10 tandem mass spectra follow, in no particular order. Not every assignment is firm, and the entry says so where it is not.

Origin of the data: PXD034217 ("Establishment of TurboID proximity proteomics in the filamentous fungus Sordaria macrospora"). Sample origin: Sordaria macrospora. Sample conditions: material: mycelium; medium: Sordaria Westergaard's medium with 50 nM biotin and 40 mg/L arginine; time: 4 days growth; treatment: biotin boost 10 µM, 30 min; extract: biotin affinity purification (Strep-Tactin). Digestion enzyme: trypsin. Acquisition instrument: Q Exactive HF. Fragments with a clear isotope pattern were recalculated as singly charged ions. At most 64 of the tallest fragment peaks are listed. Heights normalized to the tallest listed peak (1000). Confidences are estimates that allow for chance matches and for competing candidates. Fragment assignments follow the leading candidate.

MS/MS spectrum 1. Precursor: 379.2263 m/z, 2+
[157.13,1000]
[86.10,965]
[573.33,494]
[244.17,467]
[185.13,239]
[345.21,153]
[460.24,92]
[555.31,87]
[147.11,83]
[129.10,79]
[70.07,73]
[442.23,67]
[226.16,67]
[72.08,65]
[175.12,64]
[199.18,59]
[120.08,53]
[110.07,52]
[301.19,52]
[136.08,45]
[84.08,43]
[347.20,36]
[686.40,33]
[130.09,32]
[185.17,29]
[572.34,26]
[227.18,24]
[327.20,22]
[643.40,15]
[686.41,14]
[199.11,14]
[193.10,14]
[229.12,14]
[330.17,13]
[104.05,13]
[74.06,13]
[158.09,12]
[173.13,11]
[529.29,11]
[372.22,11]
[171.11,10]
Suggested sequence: none found

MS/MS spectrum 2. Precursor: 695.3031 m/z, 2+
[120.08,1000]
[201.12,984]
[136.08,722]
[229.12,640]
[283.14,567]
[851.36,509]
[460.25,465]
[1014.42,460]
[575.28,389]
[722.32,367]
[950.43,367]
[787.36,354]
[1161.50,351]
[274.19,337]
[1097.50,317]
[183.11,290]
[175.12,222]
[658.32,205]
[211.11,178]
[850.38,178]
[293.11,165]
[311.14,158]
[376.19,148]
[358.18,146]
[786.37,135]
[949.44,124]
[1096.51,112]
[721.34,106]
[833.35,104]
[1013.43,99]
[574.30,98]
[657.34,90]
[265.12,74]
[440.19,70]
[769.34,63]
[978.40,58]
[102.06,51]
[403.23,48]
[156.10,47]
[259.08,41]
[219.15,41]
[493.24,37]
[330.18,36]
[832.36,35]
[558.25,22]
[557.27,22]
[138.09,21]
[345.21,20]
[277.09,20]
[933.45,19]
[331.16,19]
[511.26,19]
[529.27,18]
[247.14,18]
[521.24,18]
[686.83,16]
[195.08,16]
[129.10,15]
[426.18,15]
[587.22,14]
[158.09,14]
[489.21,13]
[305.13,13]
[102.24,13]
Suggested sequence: unknown

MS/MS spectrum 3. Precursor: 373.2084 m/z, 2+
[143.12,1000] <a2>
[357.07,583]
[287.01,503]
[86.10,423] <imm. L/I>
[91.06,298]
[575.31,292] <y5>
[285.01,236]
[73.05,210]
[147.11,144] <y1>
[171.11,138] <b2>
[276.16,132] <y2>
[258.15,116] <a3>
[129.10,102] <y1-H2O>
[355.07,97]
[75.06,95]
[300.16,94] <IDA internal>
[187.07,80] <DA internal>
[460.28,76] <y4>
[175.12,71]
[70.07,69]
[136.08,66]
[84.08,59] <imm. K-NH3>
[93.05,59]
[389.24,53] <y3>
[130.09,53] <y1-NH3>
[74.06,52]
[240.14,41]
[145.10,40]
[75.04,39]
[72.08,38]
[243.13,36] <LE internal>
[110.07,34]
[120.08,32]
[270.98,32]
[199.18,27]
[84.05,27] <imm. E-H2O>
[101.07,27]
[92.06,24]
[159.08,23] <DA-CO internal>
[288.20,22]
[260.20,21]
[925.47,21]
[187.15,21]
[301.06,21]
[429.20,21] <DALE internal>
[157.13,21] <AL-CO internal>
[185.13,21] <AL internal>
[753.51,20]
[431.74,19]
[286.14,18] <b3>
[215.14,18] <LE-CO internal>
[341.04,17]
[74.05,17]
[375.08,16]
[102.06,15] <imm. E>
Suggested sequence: GIDALEK
Conf.: 0.80
Close rivals: none close

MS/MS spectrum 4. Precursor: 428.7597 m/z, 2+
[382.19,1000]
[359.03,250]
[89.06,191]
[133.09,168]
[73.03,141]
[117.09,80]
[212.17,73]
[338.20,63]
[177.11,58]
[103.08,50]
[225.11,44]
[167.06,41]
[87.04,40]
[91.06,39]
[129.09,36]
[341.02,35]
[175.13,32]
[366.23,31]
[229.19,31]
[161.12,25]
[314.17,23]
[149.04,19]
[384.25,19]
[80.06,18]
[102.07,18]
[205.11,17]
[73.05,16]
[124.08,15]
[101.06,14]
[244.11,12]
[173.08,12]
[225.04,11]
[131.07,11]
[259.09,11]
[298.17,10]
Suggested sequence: no peptide assigned

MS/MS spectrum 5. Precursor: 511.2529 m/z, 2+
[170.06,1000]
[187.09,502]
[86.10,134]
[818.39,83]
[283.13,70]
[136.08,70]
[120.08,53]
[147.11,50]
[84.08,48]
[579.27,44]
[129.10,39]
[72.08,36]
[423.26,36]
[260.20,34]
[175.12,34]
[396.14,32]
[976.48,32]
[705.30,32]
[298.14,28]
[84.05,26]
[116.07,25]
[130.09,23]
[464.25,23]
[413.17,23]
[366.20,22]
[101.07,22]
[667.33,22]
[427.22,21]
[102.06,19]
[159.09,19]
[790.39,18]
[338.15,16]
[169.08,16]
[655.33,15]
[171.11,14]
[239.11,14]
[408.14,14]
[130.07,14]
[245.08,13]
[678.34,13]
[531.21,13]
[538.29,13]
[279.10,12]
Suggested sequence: not identified

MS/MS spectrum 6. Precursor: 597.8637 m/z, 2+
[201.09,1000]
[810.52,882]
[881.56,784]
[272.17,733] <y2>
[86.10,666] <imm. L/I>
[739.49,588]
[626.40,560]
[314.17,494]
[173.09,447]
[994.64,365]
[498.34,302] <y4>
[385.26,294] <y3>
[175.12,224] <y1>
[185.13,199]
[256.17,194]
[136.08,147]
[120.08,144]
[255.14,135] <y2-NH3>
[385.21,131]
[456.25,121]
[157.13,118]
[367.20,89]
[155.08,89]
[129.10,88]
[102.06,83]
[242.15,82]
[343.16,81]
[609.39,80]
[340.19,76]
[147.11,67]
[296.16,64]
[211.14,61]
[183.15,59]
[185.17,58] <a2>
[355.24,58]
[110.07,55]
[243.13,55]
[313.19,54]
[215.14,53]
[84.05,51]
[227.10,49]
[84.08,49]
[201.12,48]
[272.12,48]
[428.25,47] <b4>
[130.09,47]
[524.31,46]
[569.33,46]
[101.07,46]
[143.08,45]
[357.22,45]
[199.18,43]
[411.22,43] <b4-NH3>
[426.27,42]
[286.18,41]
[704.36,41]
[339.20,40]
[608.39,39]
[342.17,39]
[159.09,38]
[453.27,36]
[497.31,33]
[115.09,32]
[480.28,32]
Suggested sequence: IVNTTAPIIPR
Conf.: 0.55
Close rivals: none close

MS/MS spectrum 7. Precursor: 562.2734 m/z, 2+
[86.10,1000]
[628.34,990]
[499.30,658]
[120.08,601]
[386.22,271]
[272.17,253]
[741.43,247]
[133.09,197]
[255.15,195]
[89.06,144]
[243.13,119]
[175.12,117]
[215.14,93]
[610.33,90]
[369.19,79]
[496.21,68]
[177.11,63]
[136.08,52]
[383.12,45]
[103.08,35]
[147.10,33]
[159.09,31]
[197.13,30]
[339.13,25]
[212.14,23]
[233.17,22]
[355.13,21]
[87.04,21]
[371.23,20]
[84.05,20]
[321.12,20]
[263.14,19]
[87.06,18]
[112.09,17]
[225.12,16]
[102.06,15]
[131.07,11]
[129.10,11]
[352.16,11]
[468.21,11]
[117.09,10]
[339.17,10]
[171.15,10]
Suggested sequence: none found

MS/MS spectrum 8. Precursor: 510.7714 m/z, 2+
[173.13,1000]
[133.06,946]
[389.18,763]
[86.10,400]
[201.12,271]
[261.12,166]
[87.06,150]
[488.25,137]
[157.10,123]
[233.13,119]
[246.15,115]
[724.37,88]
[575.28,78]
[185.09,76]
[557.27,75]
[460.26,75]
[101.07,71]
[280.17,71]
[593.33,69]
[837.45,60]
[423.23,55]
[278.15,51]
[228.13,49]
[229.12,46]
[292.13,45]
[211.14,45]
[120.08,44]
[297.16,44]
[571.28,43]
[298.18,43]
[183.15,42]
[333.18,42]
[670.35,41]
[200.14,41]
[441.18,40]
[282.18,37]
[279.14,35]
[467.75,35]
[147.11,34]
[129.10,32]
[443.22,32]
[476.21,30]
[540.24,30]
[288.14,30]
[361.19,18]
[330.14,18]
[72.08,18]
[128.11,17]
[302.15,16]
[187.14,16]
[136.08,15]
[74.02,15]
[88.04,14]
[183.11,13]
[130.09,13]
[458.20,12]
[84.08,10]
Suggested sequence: unknown

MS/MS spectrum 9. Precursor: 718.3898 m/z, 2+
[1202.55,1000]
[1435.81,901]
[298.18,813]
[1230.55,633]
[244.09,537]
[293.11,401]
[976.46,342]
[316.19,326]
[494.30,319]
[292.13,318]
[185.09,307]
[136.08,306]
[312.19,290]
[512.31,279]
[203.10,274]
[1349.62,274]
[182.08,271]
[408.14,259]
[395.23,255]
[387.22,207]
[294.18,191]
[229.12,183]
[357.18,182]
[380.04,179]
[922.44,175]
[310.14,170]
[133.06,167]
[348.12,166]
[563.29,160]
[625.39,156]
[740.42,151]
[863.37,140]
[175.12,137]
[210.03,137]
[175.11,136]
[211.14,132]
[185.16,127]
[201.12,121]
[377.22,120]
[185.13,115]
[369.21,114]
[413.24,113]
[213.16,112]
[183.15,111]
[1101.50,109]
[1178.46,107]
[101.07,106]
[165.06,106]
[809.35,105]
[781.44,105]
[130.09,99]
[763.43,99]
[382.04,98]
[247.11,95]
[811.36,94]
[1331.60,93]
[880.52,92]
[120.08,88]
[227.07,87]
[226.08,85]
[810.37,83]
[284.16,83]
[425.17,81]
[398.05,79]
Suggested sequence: no confident match

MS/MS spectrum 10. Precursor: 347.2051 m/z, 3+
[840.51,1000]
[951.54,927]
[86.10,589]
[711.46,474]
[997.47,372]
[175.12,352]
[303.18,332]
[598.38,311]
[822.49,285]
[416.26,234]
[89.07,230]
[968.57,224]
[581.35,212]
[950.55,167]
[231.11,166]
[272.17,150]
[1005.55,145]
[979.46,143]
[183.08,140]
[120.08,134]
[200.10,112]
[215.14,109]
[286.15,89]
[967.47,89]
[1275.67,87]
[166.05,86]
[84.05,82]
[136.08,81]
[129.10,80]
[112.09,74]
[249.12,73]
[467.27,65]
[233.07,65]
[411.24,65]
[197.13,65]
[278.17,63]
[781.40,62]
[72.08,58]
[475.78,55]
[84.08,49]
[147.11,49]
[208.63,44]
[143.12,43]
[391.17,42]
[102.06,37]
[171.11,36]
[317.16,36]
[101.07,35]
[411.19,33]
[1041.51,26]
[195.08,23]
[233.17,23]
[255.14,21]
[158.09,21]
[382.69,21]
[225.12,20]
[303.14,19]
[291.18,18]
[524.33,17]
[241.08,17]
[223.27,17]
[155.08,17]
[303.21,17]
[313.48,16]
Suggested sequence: not identified